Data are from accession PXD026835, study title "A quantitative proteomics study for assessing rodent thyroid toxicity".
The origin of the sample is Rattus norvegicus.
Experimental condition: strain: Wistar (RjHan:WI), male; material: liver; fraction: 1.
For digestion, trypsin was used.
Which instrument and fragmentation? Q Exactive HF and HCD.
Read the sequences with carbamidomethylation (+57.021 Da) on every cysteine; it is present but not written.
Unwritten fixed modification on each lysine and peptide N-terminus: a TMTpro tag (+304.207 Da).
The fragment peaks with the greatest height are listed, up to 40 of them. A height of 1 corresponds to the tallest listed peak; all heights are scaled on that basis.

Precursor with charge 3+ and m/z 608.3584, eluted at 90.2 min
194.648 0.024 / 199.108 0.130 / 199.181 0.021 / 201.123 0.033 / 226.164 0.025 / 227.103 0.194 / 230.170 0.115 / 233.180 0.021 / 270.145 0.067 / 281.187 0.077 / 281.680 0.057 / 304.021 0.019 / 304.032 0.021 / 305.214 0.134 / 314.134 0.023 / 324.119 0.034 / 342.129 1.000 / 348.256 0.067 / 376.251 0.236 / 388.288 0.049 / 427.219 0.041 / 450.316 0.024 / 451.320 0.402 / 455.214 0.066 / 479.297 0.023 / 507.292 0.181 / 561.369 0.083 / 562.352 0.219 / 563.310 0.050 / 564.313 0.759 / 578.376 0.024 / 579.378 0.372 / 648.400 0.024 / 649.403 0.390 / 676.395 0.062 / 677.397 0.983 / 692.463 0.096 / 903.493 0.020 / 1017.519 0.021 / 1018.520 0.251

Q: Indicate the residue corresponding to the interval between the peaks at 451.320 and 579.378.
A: Subtraction gives 128.058, which matches the residue mass of glutamine (Q) (128.059).

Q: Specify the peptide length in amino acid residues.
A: The peptide has 11 residues.

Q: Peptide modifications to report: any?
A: No, none to report.

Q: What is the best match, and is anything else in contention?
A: {"AMGLPEDLIQK": "confident"}

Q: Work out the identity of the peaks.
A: {"199.11": "int. PE-CO", "226.16": "y1²⁺", "227.10": "int. PE", "281.68": "y2-NH3²⁺", "305.21": "whole tag", "324.12": "int. PED-H2O", "342.13": "int. PED", "348.26": "a1", "376.25": "b1", "451.32": "y1", "455.21": "int. LPED", "479.30": "a2", "507.29": "b2", "561.37": "y2-H2O", "562.35": "y2-NH3", "564.31": "b3", "579.38": "y2", "649.40": "a4", "677.40": "b4", "692.46": "y3", "903.49": "b6", "1018.52": "b7"}